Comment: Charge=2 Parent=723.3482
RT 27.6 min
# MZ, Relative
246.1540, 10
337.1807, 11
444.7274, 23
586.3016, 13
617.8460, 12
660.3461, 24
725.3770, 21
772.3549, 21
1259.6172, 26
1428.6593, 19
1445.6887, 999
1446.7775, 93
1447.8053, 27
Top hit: GELEEVEREEAR (confidence 90%)
Chemical formula: C58H96N18O25
Theoretical neutral mass: 1444.6794 Da
Mass error: +1.7 ppm
Source protein: Zn-dependent protease family protein (CCNA_00311, A0A0H3C495)
Taxon: Caulobacter vibrioides
Precursor neutral mass: 1444.682 Da
Termini: one end was not made by the enzyme
Stretches of unproven order: G1-E2, L3-E5, V6-E7, R8-E10, A11-R12
Fragment matches:
246.15 → y2
444.73 → y7++
660.35 → y5
772.35 → y6-NH3
1259.62 → y10
1445.69 → parent

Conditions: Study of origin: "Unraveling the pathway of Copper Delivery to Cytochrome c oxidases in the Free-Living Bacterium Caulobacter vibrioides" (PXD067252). Species of origin: Caulobacter vibrioides NA1000. Sample details: strain: NA1000; material: whole cells. Protease: trypsin. Source instrument: timsTOF Pro.